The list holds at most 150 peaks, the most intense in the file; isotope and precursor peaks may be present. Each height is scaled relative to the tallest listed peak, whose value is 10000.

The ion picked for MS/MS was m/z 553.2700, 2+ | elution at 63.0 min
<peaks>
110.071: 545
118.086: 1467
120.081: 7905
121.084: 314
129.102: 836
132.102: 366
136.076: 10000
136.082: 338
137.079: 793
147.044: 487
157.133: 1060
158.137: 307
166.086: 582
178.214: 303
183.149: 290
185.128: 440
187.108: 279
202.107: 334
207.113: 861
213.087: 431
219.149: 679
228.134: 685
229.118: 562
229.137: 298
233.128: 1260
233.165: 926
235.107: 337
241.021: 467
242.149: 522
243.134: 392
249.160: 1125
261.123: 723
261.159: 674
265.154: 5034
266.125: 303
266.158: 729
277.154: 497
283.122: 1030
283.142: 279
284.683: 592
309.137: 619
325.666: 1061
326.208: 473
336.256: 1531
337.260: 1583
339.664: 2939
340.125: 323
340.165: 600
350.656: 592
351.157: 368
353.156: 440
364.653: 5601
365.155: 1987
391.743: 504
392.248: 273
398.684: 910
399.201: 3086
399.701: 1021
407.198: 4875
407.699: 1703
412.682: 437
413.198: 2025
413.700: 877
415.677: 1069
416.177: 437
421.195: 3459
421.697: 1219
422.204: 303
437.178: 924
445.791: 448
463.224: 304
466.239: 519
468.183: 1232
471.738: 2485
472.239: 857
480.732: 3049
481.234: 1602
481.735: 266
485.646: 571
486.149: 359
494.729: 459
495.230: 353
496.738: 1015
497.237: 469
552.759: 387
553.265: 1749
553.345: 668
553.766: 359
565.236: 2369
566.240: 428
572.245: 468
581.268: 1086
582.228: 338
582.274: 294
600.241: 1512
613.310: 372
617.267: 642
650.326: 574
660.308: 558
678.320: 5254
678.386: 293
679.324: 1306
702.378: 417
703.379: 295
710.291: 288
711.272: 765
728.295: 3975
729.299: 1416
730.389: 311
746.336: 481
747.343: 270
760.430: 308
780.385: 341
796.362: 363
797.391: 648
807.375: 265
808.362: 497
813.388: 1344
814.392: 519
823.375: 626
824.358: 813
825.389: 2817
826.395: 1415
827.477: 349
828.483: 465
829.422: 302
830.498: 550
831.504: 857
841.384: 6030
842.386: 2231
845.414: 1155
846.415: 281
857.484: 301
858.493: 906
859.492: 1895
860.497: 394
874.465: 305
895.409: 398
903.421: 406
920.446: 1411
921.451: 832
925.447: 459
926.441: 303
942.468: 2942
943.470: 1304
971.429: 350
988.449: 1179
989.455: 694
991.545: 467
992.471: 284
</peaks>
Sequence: YPDSHQLFV
P(correct): 99%
Next best: -
Modified residues: none
Formula: C52H72N12O15
Intensity explained: 56%
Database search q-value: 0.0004
Protein: Ras GTPase-activating protein-binding protein 2 (G3BP2, Q9UN86)
Organism: Homo sapiens
Order not fixed by the main ion series: S4-H5
Annotation:
y1: 118.086
y2: 265.154
y6: 730.389
y7: 845.414
y8: 942.468
y8^2+: 471.738
b2: 261.123
b5: 600.241
b6: 728.295
b6^2+: 364.653
b7: 841.384
b7^2+: 421.195
b8: 988.449
b8^2+: 494.729
y8-NH3: 925.447
y8-NH3^2+: 463.224
b5-H2O: 582.228
b6-H2O: 710.291
b6-NH3: 711.272
b7-H2O: 823.375
b7-NH3: 824.358
b7-NH3^2+: 412.682
b8-NH3: 971.429
a2: 233.128
a5: 572.245
a7: 813.388
prec^2+: 553.265
internal-PD: 213.087
internal-LF-CO: 233.165
internal-QL: 242.149
internal-LF: 261.159
internal-HQ: 266.125
internal-DSH: 340.125
internal-SHQ: 353.156
internal-PDSH: 437.178
internal-SHQL: 466.239
internal-DSHQ: 468.183
internal-PDSHQ: 565.236
internal-PDSHQL: 678.320
immonium H: 110.071
immonium F: 120.081
immonium Y: 136.076
immonium F 13C: 121.084
immonium Y 13C: 137.079
y2 13C: 266.158
b6^2+ 13C: 365.155
b7^2+ 13C: 421.697
y8^2+ 13C: 472.239
b8^2+ 13C: 495.230
prec^2+ 13C: 553.766
internal-PDSHQ 13C: 566.240
internal-PDSHQL 13C: 679.324
b6 13C: 729.299
a7 13C: 814.392
b7 13C: 842.386
y7 13C: 846.415
y8 13C: 943.470
b8 13C: 989.455

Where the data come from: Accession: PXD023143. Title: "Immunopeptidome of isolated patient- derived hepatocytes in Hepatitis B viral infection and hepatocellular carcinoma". The sample material stems from Homo sapiens. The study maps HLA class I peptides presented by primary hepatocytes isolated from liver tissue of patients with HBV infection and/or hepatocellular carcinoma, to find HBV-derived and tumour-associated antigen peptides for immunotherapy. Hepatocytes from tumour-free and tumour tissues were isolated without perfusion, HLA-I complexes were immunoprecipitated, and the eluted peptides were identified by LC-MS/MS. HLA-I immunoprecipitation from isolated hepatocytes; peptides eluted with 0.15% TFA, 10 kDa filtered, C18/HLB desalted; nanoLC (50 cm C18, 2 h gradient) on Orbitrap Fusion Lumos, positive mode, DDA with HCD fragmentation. Experimental condition: extract: HLA-I bound peptides (immunoprecipitation). Protease: none. Spectra from Orbitrap Fusion Lumos, fragmentation method HCD.